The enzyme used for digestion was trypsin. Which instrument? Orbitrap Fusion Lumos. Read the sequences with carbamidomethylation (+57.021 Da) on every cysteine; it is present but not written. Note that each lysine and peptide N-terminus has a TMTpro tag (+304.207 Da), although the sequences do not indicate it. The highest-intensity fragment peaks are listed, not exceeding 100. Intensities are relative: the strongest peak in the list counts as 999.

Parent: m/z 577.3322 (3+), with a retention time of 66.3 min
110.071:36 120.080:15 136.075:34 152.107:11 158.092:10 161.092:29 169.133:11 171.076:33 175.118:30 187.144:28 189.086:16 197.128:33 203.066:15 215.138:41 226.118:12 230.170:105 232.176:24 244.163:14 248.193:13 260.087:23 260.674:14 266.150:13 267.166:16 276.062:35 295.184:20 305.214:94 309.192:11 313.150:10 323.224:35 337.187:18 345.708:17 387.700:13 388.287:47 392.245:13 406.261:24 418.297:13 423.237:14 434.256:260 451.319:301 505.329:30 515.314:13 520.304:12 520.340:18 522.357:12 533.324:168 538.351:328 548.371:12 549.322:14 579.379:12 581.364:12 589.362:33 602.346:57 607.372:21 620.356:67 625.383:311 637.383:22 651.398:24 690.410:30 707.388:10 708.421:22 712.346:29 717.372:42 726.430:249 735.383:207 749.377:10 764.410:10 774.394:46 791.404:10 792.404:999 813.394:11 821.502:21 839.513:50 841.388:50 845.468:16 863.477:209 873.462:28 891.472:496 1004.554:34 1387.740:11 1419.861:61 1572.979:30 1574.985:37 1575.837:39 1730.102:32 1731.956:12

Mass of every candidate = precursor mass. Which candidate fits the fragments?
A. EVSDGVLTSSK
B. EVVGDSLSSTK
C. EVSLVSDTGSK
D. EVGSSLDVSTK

A (EVSDGVLTSSK). For the b and y ions, the match counts are 12 for A, 7 for B, 5 for C and 4 for D.

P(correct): 99%
Interpreted peaks:
| m/z | ion |
|---|---|
| 451.319 | y1 |
| 538.351 | y2 |
| 625.383 | y3 |
| 726.430 | y4 |
| 839.513 | y5 |
| 434.256 | b1 |
| 533.324 | b2 |
| 620.356 | b3 |
| 735.383 | b4 |
| 792.404 | b5 |
| 891.472 | b6 |
| 1004.554 | b7 |
| 520.340 | y2-H2O |
| 260.674 | y2-H2O 2+ |
| 607.372 | y3-H2O |
| 708.421 | y4-H2O |
| 821.502 | y5-H2O |
| 515.314 | b2-H2O |
| 602.346 | b3-H2O |
| 717.372 | b4-H2O |
| 774.394 | b5-H2O |
| 873.462 | b6-H2O |
| 406.261 | a1 |
| 505.329 | a2 |
| 707.388 | a4 |
| 764.410 | a5 |
| 863.477 | a6 |
| 161.092 | TS-CO internal |
| 171.076 | TS-H2O internal |
| 187.144 | LT-CO internal |
| 189.086 | TS internal |
| 197.128 | LT-H2O internal |
| 203.066 | SD internal |
| 215.138 | LT internal |
| 260.087 | SDG internal |
| 305.214 | intact tag |